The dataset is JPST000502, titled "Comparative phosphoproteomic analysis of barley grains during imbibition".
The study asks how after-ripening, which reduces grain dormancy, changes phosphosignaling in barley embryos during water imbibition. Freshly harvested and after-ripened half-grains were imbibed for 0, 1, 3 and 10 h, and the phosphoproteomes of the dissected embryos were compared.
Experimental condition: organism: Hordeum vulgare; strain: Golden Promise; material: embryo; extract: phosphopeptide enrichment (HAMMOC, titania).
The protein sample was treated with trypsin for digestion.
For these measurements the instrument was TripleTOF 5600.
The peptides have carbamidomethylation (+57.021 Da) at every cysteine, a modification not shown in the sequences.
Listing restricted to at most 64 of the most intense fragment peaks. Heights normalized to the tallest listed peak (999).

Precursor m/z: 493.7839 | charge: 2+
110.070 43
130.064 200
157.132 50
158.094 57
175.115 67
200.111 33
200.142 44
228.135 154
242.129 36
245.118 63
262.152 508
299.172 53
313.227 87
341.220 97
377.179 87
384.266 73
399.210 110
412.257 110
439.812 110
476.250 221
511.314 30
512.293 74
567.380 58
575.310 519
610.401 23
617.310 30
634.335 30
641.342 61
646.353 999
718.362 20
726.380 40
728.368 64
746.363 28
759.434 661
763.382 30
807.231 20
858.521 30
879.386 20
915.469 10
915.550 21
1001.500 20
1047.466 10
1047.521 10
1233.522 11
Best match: AGVLAVVDSR
Assignment confidence: very high, 99%
Theoretical neutral mass: 985.5556 Da
Matched intensity: 72%
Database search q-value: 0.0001
Residues whose order the peaks leave open: A1-G2, S9-R10
Peak labels:
  158.094 y1-NH3
  200.142 a3
  228.135 b3
  262.152 y2
  313.227 a4
  341.220 b4
  377.179 y3
  412.257 b5
  476.250 y4
  575.310 y5
  610.401 b7
  646.353 y6
  759.434 y7
  858.521 y8